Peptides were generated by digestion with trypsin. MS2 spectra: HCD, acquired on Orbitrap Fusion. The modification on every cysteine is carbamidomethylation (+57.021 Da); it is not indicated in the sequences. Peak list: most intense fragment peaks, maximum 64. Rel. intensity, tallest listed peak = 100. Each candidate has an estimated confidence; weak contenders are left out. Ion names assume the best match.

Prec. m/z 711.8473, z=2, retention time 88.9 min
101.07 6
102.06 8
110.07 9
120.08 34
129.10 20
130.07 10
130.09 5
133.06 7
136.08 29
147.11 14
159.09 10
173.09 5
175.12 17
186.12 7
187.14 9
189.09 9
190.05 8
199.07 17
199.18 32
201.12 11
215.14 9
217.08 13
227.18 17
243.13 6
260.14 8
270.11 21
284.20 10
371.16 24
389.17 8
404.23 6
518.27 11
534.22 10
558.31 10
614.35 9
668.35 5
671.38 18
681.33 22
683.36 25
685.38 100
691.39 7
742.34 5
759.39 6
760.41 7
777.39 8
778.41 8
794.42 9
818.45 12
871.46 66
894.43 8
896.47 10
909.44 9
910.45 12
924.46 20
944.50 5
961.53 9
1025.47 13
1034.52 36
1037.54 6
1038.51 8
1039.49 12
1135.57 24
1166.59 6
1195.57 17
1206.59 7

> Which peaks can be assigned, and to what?
685.38 = y5 | 871.46 = y6 | 1034.52 = y7 | 136.08 = Y immonium | 1135.57 = y8 | 371.16 = b4-H2O | 270.11 = b3-H2O | 199.07 = b2-H2O | 175.12 = y1 | 217.08 = b2 | 159.09 = W immonium | 534.22 = b5-H2O | 189.09 = a2 | 389.17 = b4 | 173.09 = internal TA | 668.35 = y5-NH3

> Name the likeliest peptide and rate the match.
DTATYWPLNWR, confident, 99%
Probably mixed in: IIGIMEEVADGFK (2+, m/z 711.38): 147.11 = y1 | 227.18 = b2 | 284.20 = b3 | 894.43 = y8 | 1025.47 = y9 | 1195.57 = y11